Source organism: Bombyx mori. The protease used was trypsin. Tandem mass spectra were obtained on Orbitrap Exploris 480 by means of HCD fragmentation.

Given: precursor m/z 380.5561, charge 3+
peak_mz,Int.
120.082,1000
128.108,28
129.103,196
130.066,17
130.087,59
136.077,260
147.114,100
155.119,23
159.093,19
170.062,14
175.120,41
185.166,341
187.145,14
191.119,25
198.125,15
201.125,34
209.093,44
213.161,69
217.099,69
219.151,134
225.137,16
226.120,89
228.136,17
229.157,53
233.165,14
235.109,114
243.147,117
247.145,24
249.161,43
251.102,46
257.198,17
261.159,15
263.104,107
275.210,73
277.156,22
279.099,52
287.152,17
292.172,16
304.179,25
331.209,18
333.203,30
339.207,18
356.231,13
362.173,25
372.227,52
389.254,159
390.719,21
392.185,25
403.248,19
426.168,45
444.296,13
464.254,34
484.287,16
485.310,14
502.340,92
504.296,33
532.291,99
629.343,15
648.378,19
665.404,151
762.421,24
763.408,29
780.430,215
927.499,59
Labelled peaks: 120.082 [imm F], 129.103 [y1-H2O], 130.087 [y1-NH3], 136.077 [imm Y], 147.114 [y1], 185.166 [a2], 213.161 [b2], 219.151 [int. VF-CO], 228.136 [int. IN], 235.109 [int. FD-CO], 243.147 [int. NK], 247.145 [int. VF], 249.161 [int. YI-CO], 257.198 [y2-H2O], 263.104 [int. FD], 275.210 [y2], 277.156 [int. YI], 279.099 [int. DY], 333.203 [y5++], 356.231 [int. INK], 362.173 [int. VFD], 372.227 [y3-NH3], 389.254 [y3], 390.719 [y6++], 392.185 [int. DYI], 426.168 [int. FDY], 464.254 [y7++], 485.310 [y4-NH3], 502.340 [y4], 648.378 [y5-NH3], 665.404 [y5], 762.421 [y6-H2O], 763.408 [y6-NH3], 780.430 [y6], 927.499 [y7]
Possible identities:
1) LVFDYINKK - 99%
Mods: none | Precursor mass error: +6.9 ppm | Share of listed intensity explained: 81% | Bonds covered: 7 of 8 | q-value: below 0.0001